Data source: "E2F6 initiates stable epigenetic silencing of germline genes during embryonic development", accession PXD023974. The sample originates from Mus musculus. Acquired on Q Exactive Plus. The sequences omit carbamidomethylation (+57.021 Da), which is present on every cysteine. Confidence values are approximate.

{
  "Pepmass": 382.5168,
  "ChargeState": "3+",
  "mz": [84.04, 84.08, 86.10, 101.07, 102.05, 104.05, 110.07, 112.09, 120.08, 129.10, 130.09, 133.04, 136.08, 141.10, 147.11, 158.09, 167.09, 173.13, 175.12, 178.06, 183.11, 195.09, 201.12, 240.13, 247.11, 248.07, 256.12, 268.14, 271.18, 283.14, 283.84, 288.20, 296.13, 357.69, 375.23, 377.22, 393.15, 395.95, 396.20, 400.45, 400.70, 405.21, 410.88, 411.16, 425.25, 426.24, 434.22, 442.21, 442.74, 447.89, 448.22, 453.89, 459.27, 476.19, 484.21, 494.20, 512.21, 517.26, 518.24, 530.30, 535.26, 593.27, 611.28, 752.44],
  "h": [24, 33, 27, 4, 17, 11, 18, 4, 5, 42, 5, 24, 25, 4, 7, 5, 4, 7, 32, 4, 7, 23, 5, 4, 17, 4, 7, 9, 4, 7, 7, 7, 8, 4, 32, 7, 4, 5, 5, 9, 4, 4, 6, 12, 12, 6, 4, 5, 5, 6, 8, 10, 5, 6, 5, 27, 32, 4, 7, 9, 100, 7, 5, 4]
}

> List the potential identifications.
GHTDTVCSLR (confidence 0.99)

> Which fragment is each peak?
86.10 imm. L/I, 110.07 imm. H, 112.09 imm. R-NH3, 133.04 imm. C(cam), 158.09 y1-NH3, 167.09 a2, 173.13 internal-TV-CO, 175.12 y1, 183.11 internal-TV-H2O, 195.09 b2, 201.12 internal-TV, 248.07 internal-CS, 268.14 y4++, 271.18 y2-NH3, 288.20 y2, 296.13 b3, 375.23 y3, 393.15 b4-H2O, 411.16 b4, 484.21 a5, 494.20 b5-H2O, 512.21 b5, 517.26 y4-H2O, 518.24 y4-NH3, 535.26 y4, 593.27 b6-H2O, 611.28 b6

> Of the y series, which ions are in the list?
y1, y2, y3 and y4.

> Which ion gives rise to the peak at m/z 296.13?
That peak, m/z 296.13, is b3: the first 3 residues (GHT), charge 1+.